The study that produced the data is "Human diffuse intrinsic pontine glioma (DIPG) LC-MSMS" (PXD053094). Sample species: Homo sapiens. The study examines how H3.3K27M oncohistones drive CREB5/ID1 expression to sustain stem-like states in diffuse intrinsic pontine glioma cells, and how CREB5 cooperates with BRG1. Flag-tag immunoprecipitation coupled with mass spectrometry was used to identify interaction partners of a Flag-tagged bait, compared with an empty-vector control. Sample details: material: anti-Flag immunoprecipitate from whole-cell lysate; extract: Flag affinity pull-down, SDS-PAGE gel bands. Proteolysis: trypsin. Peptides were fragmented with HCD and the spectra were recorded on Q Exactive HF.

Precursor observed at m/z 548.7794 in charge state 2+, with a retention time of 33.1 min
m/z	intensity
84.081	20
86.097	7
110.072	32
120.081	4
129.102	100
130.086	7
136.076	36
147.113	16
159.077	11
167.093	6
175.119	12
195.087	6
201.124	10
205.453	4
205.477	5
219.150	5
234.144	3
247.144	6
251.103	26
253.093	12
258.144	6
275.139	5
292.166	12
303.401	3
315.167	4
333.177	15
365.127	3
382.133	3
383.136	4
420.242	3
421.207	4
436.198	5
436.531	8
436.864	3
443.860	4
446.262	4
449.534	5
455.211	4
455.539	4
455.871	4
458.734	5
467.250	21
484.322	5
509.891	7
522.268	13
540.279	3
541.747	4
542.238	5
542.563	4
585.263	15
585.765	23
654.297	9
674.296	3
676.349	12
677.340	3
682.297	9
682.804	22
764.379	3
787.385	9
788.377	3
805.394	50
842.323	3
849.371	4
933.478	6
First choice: YKEETIE[Carbamidomethyl]K (90%)
PTMs: carbamidomethylation on E7
Molecular formula: C48H77N11O18
Precursor error: -0.5 ppm
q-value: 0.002
Source protein: Large ribosomal subunit protein uL24 (RPL26, P61254)
Residues: 135-142
Organism: Homo sapiens
Observed mass: 1095.544 Da
Stretches of unproven order: E4-T5
Peak identities: 84.081 [K-NH3 immonium]; 86.097 [L/I immonium]; 129.102 [y1-H2O]; 130.086 [y1-NH3]; 136.076 [Y immonium]; 147.113 [y1]; 275.139 [b2-NH3]; 292.166 [b2]; 315.167 [y2-H2O]; 333.177 [y2]; 421.207 [b3]; 446.262 [y3]; 458.734 [y7-NH3 2+]; 467.250 [y7 2+]; 676.349 [y5]; 764.379 [b6]; 787.385 [y6-H2O]; 788.377 [y6-NH3]; 805.394 [y6]; 933.478 [y7]